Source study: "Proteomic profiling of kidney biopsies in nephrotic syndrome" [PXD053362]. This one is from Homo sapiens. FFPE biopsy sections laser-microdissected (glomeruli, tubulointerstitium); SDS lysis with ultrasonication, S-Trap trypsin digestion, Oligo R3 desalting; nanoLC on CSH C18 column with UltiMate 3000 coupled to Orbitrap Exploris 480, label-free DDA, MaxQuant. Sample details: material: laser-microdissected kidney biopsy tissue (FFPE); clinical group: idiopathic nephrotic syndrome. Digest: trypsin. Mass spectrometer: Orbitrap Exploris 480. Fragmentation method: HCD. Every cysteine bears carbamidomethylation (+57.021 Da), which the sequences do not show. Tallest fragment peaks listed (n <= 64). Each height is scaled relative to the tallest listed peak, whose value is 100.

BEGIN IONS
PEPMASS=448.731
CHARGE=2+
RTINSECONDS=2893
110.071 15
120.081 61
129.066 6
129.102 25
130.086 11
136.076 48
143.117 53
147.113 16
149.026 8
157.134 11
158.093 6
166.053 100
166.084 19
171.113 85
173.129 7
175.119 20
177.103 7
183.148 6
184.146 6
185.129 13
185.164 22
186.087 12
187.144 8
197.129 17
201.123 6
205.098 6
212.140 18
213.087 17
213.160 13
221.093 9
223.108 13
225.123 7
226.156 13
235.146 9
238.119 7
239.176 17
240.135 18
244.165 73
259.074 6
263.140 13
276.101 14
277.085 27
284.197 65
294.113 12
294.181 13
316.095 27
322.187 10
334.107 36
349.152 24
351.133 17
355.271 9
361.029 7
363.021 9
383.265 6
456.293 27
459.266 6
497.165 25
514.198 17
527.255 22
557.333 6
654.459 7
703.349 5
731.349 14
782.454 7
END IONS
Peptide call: VALVYGQM[Oxidation]
Match confidence: 99%
Could also be: none in contention
Calculated mass: 895.4473 Da
Intensity explained: 43%
Bonds covered: 6 of 7
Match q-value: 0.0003
Protein: ATP synthase F(1) complex subunit beta, mitochondrial (ATP5F1B, P06576)
Location: 265-272
Taxon: Homo sapiens
Cleavage: one end was not made by the enzyme
Fragment assignments: 136.076 imm Y | 143.117 a2 | 166.053 y1 | 171.113 b2 | 276.101 y2-H2O | 277.085 y2-NH3 | 284.197 b3 | 294.113 y2 | 334.107 y3-NH3 | 349.152 internal YGQ | 351.133 y3 | 355.271 a4 | 383.265 b4 | 497.165 y4-NH3 | 514.198 y4